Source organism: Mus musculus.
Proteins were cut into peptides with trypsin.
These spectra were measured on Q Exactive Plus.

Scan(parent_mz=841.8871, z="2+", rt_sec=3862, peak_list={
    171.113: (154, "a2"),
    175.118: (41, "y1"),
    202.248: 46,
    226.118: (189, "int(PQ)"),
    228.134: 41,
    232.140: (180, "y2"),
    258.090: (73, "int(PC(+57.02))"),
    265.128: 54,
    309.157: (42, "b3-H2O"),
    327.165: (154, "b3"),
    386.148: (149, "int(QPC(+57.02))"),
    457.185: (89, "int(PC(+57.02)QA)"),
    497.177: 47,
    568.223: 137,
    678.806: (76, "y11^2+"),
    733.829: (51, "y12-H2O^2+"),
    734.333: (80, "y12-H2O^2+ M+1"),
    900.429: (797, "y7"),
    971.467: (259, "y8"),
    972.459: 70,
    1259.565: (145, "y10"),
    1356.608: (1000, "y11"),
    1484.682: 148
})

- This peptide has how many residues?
  Residue count: 14.

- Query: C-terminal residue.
  R = arginine.

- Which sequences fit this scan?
  TPQPC(+57.02)QAPQQWEGR
Probability correct: 99%
Not ruled out: none close

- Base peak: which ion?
  The peak at m/z 1356.608 comes from y11, that is, the last 11 residues (PCQAPQQWEGR), charge 1+.

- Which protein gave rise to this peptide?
  Mammalian ependymin-related protein 1 (Epdr1, Q99M71), residues 38 to 51.